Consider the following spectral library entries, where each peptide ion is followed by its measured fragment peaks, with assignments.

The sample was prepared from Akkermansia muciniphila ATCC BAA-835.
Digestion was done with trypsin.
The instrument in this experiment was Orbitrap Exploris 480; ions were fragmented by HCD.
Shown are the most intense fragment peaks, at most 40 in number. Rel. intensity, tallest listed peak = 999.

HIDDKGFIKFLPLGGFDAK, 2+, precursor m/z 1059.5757
110.071 229 imm(H)
117.735 225
129.102 689 y1-H2O+
175.119 194
185.165 374
213.160 392
223.155 370 a2+
228.133 193 internal-LGG
251.150 360 b2+
366.177 193 b3+
481.205 402 b4+
594.286 241 y6+
609.299 296 b5+
804.425 999 y8+
813.384 228 b7+
917.510 263 y9+
926.479 332 b8+
929.519 186
934.499 279 y17++
951.005 446 b17++
972.514 186
986.520 244 b18++
1041.546 273
1050.080 266
1050.570 720 prec-H2O++
1057.609 404
1064.582 324 y10+
1076.562 532
1138.111 281
1144.638 196
1145.636 508
1192.667 265 y11+
1258.722 258
1302.703 201
1314.719 494 b11+
1386.782 278
1387.786 463
1405.681 228
1509.840 216 y14+
1729.946 191
Confidence: very high, 99%